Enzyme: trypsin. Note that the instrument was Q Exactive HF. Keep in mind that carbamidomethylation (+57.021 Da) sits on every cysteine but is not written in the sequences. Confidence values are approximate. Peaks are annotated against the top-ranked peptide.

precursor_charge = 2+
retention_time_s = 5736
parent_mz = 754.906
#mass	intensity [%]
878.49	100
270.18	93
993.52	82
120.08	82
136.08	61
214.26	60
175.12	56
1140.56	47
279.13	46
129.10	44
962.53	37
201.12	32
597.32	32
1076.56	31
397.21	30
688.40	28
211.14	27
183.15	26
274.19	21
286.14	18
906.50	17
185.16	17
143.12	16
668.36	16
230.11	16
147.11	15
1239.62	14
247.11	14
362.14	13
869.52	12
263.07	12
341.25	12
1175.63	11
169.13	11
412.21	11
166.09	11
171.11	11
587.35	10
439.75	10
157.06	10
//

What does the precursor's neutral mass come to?
Using (m/z − 1.00728) × 2, the mass is 1507.797 Da.

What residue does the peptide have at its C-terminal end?
Lysine, written K.

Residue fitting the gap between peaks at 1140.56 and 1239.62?
Difference 99.06, in line with valine (V) (residue mass 99.07).

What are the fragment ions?
878.49 y_8
270.18 b_3
993.52 y_9
136.08 immonium Y
1140.56 y_10
129.10 a_2
201.12 SI internal
597.32 y_5
1076.56 y_10-CH4SO
397.21 y_3
211.14 PI internal
183.15 PI-CO internal
143.12 GI-CO internal
668.36 y_6
147.11 y_1
1239.62 y_11
247.11 VM(+15.99) internal
362.14 VM(+15.99)D internal
263.07 M(+15.99)D internal
1175.63 y_11-CH4SO
171.11 GI internal
439.75 y_8(2+)

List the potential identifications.
1. VGIVM(+15.99)DPIASISYK (99%)

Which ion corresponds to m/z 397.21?
Ion y_3 is the peak at m/z 397.21: the last 3 residues (SYK), charge 1+.

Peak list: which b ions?
b3.